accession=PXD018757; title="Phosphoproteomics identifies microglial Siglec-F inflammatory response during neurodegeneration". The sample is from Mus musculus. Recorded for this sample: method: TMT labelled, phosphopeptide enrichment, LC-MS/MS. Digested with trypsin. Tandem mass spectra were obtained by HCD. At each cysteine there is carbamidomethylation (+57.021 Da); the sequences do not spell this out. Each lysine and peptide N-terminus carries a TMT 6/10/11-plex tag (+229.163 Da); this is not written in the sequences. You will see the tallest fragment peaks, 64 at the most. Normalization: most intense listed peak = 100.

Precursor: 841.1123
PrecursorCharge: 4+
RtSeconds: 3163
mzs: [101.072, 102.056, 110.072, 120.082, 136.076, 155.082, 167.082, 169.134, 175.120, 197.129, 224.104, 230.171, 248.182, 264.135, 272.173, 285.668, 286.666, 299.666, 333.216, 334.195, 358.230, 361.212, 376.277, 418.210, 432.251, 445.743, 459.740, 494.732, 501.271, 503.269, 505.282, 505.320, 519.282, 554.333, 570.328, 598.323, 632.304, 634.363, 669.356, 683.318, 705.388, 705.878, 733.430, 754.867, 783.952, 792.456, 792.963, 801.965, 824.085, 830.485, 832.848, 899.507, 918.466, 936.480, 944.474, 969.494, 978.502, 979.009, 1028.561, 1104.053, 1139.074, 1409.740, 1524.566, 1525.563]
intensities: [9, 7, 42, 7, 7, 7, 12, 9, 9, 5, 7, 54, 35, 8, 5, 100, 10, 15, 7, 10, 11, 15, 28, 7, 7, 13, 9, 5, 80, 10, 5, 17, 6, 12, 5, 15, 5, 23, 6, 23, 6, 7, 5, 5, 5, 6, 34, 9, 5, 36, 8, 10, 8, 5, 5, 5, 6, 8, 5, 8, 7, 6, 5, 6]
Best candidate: MAS[Phospho]PPPSGPPS[Phospho]AAHT[Phospho]PFHQS[Phospho]PVEEK
ID confidence: moderate
Alternatives: MAS[Phospho]PPPS[Phospho]GPPSAAHT[Phospho]PFHQS[Phospho]PVEEK (very weak)
The site of the modification is ambiguous.
Matched peaks (best match): 101.072 -> immonium Q, 102.056 -> immonium E, 110.072 -> immonium H, 120.082 -> immonium F, 230.171 -> tag ion, 333.216 -> a1, 361.212 -> b1, 376.277 -> y1, 432.251 -> b2, 501.271 -> b3-H3PO4, 505.320 -> y2, 598.323 -> b4-H3PO4, 634.363 -> y3, 733.430 -> y4, 830.485 -> y5, 899.507 -> y6-H3PO4, 936.480 -> b8-H3PO4